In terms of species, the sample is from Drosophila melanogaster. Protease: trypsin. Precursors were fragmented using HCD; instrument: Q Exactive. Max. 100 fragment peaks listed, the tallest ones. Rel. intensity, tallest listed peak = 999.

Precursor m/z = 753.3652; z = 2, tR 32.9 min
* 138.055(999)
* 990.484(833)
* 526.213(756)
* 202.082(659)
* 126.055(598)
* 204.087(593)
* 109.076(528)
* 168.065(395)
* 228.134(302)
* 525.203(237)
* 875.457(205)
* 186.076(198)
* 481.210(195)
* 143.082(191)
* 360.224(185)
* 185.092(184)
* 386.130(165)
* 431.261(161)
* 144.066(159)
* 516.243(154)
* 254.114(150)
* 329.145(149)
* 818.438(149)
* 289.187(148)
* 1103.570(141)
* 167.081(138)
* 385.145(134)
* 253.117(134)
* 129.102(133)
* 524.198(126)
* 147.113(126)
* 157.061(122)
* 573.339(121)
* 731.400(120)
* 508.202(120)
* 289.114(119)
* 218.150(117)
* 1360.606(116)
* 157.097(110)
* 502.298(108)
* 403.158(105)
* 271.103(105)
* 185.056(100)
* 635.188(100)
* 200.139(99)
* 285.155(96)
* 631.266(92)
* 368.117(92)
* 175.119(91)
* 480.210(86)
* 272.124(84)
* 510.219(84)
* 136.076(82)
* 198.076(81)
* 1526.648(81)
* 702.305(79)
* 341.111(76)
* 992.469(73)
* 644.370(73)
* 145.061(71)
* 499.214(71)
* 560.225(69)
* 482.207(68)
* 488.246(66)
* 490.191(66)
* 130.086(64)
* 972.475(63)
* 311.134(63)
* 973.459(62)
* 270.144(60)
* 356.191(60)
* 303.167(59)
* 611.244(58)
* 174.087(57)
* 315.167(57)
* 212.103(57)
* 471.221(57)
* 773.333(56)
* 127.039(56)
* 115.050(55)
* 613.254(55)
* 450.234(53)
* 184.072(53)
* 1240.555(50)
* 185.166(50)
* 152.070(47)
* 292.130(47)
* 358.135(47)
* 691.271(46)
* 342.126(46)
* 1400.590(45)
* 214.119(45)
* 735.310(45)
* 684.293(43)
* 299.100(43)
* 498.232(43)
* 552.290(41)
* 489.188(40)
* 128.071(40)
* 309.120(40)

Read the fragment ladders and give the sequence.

A neutral mass of 1504.716 Da follows from the precursor at m/z 753.3652 with charge 2+.

y ions, from the C-terminus, starting at water plus a proton (19.018):
y1 147.113: +128.095 = K
y2 218.150: +71.037 = A
y3 289.187: +71.037 = A
y4 360.224: +71.037 = A
y5 431.261: +71.037 = A
y6 502.298: +71.037 = A
y7 573.339: +71.041 = A
y8 644.370: +71.031 = A
y9 731.400: +87.030 = S
y10 818.438: +87.038 = S
y11 875.457: +57.019 = G
y12 990.484: +115.027 = perhaps D
y13 1103.570: +113.086 = L/I
The last y ion falls 402.15 short of MH+, which corresponds to a stretch that the mass alone does not identify

Starting from a proton (1.007), the b series reads from the N-terminus:
b2 202.082: +201.075 = a gap, perhaps N + S
b3 289.114: +87.032 = S
b4 403.158: +114.044 = N
b5 516.243: +113.085 = L/I
b6 631.266: +115.023 = perhaps D

Together the steps give <201.075>SNL<115.023>GSSAAAAAAAK, with each open stretch written as its mass. Mass does not tell L from I, so L stands for either.

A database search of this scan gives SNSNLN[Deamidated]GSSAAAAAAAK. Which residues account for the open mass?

SN weighs 201.075, for the gap of 201.075.
N[Deamidated] weighs 115.027, for the gap of 115.023.
Whole peptide: calculated 1504.712 Da, measured 1504.716.

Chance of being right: 99%
Fragment assignments: y1-H2O at 129.102 | y1-NH3 at 130.086 | y1 at 147.113 | a2 at 174.087 | b2-H2O at 184.072 | b2-NH3 at 185.056 | y2-H2O at 200.139 | b2 at 202.082 | AAA internal at 214.119 | y2 at 218.150 | b3-H2O at 271.103 | AAAA internal at 285.155 | b3 at 289.114 | y3 at 289.187 | SNL internal at 315.167 | y4 at 360.224 | b4-H2O at 385.145 | b4-NH3 at 386.130 | b4 at 403.158 | y5 at 431.261 | a5 at 488.246 | b5-H2O at 498.232 | b5-NH3 at 499.214 | y6 at 502.298 | b5 at 516.243 | y13++ at 552.290 | y7 at 573.339 | b6-H2O at 613.254 | b6 at 631.266 | y8 at 644.370 | y9 at 731.400 | y10 at 818.438 | y11 at 875.457 | y12-H2O at 972.475 | y12-NH3 at 973.459 | y12 at 990.484 | y13 at 1103.570